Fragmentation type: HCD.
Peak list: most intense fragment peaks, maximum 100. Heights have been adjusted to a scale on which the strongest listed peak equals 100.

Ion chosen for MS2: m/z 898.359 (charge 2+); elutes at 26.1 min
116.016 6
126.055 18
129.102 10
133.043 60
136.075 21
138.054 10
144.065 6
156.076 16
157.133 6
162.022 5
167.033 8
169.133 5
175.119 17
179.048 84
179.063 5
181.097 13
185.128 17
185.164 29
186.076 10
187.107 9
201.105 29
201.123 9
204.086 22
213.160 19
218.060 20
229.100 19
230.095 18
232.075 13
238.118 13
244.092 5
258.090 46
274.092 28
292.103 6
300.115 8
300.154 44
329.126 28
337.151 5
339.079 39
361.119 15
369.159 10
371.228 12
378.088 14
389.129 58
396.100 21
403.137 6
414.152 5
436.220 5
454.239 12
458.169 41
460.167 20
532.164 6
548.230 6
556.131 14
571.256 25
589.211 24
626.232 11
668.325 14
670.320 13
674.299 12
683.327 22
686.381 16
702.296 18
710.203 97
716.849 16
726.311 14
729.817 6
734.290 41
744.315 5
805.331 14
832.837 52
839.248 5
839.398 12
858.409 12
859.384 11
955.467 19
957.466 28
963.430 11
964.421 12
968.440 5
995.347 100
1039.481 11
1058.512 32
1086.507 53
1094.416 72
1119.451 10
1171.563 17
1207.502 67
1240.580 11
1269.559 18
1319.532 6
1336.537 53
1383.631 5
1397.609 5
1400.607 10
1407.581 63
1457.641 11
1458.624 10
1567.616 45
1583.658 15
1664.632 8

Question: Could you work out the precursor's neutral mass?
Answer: Result 1794.703 Da; calc: (m/z − 1.00728) × 2.

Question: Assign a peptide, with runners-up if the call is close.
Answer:
  MPC[Carbamidomethyl]AELVREPGC[Carbamidomethyl]GC[Carbamidomethyl]C[Carbamidomethyl] (near certain)

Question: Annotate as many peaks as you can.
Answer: {"133.043": "imm C(cam)", "179.048": "y1", "185.164": "internal LV-CO", "201.105": "a2", "213.160": "internal LV", "218.060": "internal GC[Carbamidomethyl]", "229.100": "b2", "230.095": "internal PC[Carbamidomethyl]-CO", "232.075": "internal C[Carbamidomethyl]A", "258.090": "internal PC[Carbamidomethyl]", "329.126": "internal PC[Carbamidomethyl]A", "339.079": "y2", "361.119": "internal C[Carbamidomethyl]AE", "378.088": "y3-H2O", "389.129": "b3", "396.100": "y3", "458.169": "internal PC[Carbamidomethyl]AE", "460.167": "b4", "532.164": "internal PGC[Carbamidomethyl]GC[Carbamidomethyl]", "556.131": "y4", "571.256": "internal PC[Carbamidomethyl]AEL", "589.211": "b5", "670.320": "internal PC[Carbamidomethyl]AELV", "674.299": "a6", "702.296": "b6", "710.203": "y6", "832.837": "y14 2+", "839.248": "y7", "957.466": "b8", "995.347": "y8", "1058.512": "a9", "1086.507": "b9", "1094.416": "y9", "1207.502": "y10", "1240.580": "b11", "1336.537": "y11", "1400.607": "b12", "1407.581": "y12", "1457.641": "b13", "1567.616": "y13"}

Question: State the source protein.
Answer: Insulin-like growth factor-binding protein 2 (IGFBP2, P18065), residues 73 to 87.

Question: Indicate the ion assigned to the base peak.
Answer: Identity of m/z 995.347: y8 - the last 8 residues (REPGCGCC), charge 1+.

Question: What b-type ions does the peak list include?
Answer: b2, b3, b4, b5, b6, b8, b9, b11, b12 and b13.